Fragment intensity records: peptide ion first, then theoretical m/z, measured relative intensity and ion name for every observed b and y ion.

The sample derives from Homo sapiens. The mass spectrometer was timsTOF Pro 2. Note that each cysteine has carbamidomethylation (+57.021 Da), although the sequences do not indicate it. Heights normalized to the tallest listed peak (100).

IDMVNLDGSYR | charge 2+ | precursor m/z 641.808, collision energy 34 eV
229.118 ... 43.7 "b2"
338.182 ... 41.4 "y2"
360.159 ... 77.3 "b3"
482.236 ... 35.6 "y4"
573.270 ... 16.4 "b5"
597.263 ... 41.9 "y5"
686.354 ... 35.9 "b6"
710.347 ... 36.5 "y6"
801.381 ... 32.2 "b7"
824.390 ... 100.0 "y7"
923.458 ... 44.8 "y8"
1054.499 ... 16.7 "y9"
1169.526 ... 19.0 "y10"

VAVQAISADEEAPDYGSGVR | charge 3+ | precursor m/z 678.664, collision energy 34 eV
398.240 ... 60.4 "b4"
425.706 ... 100.0 "y8^2"
469.277 ... 75.1 "b5"
582.361 ... 64.4 "b6"
638.326 ... 74.0 "y6"
753.353 ... 66.7 "y7"
850.405 ... 35.0 "y8"
984.500 ... 41.2 "b10"

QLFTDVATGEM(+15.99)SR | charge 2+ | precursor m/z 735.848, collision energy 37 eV
389.218 ... 100.0 "b3"
605.293 ... 53.9 "b5"
696.298 ... 52.8 "y6"
704.361 ... 37.4 "b6"
767.335 ... 71.8 "y7"
866.404 ... 35.4 "y8"
981.431 ... 39.5 "y9"
1082.478 ... 23.1 "y10"
1229.547 ... 43.1 "y11"

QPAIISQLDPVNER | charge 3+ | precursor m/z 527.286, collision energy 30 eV
297.156 ... 30.0 "b3"
304.162 ... 40.0 "y2"
307.666 ... 44.3 "y5^2"
410.240 ... 32.7 "b4"
418.204 ... 86.1 "y3"
421.722 ... 34.5 "y7^2"
517.273 ... 39.0 "y4"
523.324 ... 51.4 "b5"
610.356 ... 30.7 "b6"
614.326 ... 100.0 "y5"
729.353 ... 54.4 "y6"
738.414 ... 47.9 "b7"
842.437 ... 33.5 "y7"
966.525 ... 25.2 "b9"
970.495 ... 37.3 "y8"

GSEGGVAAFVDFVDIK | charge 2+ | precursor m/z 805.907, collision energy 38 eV
487.215 ... 100.0 "b6"
621.361 ... 86.7 "y5"
629.289 ... 75.2 "b8"
776.357 ... 73.4 "b9"
1053.562 ... 87.6 "y9"
1124.599 ... 69.0 "y10"

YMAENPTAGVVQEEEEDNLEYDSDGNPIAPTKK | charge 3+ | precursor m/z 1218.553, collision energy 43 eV
295.111 ... 100.0 "b2"
366.148 ... 27.4 "b3"
473.308 ... 68.2 "y4"
495.191 ... 78.6 "b4"
609.234 ... 56.7 "b5"
767.873 ... 78.1 "y14^2"

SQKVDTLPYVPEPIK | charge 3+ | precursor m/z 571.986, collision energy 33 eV
344.193 ... 27.2 "b3"
357.250 ... 36.7 "y3"
443.261 ... 22.4 "b4"
471.768 ... 33.2 "y8^2"
486.292 ... 23.7 "y4"
558.288 ... 43.7 "b5"
583.345 ... 100.0 "y5"
659.336 ... 79.1 "b6"
682.413 ... 20.9 "y6"
772.420 ... 42.7 "b7"
845.477 ... 54.9 "y7"
942.529 ... 52.1 "y8"
1032.536 ... 34.4 "b9"

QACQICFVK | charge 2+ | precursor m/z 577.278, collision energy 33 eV
246.181 ... 37.5 "y2"
393.250 ... 47.7 "y3"
488.192 ... 56.6 "b4"
553.280 ... 100.0 "y4"
666.364 ... 46.7 "y5"
794.423 ... 49.0 "y6"
954.454 ... 31.2 "y7"
1007.444 ... 15.8 "b8"
1025.491 ... 37.5 "y8"

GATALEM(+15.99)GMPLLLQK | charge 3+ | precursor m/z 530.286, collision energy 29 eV
388.255 ... 47.7 "y3"
501.340 ... 54.0 "y4"
711.476 ... 100.0 "y6"
747.334 ... 62.5 "b8"
899.538 ... 56.8 "y8"
1046.574 ... 58.5 "y9"

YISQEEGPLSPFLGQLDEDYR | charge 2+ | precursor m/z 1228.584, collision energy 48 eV
338.182 ... 63.8 "y2"
582.252 ... 98.6 "y4"
621.288 ... 40.0 "b5"
697.279 ... 17.1 "y5"
750.330 ... 73.8 "b6"
807.352 ... 27.6 "b7"
810.363 ... 50.5 "y6"
938.421 ... 48.1 "y7"
995.443 ... 66.2 "y8"
1017.489 ... 100.0 "b9"
1104.521 ... 34.8 "b10"
1108.527 ... 66.2 "y9"
1352.648 ... 40.9 "y11"
1439.680 ... 36.2 "y12"

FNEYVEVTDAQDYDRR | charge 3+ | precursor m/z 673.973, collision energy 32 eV
262.119 ... 54.7 "b2"
331.220 ... 40.1 "y2"
391.161 ... 37.4 "b3"
554.225 ... 39.8 "b4"
570.257 ... 26.3 "y9^2"
609.310 ... 43.6 "y4"
619.792 ... 46.7 "y10^2"
653.293 ... 9.3 "b5"
684.313 ... 100.0 "y11^2"
733.847 ... 53.3 "y12^2"
815.379 ... 53.3 "y13^2"
879.900 ... 50.2 "y14^2"
936.922 ... 80.3 "y15^2"

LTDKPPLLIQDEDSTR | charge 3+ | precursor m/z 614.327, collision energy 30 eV
363.199 ... 40.8 "y3"
425.681 ... 41.6 "y7^2"
439.771 ... 20.6 "b8^2"
478.226 ... 29.4 "y4"
482.223 ... 51.5 "y8^2"
496.313 ... 38.2 "b9^2"
607.268 ... 50.8 "y5"
692.359 ... 54.6 "y12^2"
722.295 ... 90.5 "y6"
756.407 ... 67.9 "y13^2"
765.451 ... 42.7 "b7"
813.920 ... 44.7 "y14^2"
850.354 ... 100.0 "y7"
864.444 ... 50.4 "y15^2"
878.535 ... 30.2 "b8"
963.438 ... 37.4 "y8"
991.619 ... 43.1 "b9"
1383.711 ... 46.2 "y12"